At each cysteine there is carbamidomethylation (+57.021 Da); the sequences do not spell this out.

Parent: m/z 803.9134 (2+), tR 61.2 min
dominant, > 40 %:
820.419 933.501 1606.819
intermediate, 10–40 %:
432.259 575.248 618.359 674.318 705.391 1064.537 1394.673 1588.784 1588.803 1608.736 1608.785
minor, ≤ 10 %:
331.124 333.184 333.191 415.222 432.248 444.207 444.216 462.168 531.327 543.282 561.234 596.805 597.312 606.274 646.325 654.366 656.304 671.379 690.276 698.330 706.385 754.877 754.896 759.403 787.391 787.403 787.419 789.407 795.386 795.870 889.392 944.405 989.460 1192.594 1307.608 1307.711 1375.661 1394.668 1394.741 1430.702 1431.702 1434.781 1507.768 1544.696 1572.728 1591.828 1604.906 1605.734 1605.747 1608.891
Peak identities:
333.191  y3 +SAR
432.259  y4 +V
531.327  y5 +V
618.359  y6 +S
705.391  y7 +S
820.419  y8 +D
933.501  y9 +L
1064.537  y10 +M
1192.594  y11 +Q
596.805  y11²⁺
1307.608  y12 +D
1394.668  y13 +S
1507.768  y14 +I
415.222  b4
543.282  b5 +Q
674.318  b6 +M
787.403  b7 +L
989.460  b9 +DS
656.304  b6-H2O
646.325  a6
795.386  precursor-NH3²⁺
1606.819  precursor
331.124  SDQ internal
444.207  ISDQ internal
462.168  SDQM internal
597.312  y11²⁺ isotope
Possible peptides:
1) VISDQMLDSSVVSAR (99%)
Chemical formula: C66H115N19O25S
Monoisotopic mass: 1605.8032 Da
Explained intensity: 60%
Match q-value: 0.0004
Protein match: Uncharacterized protein (A0A6M4B741)
Protein positions: 308-322
Precursor neutral mass: 1605.812 Da

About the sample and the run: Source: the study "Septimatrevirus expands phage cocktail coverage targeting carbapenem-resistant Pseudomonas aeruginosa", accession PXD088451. Proteins were digested with trypsin. The instrument used was timsTOF HT.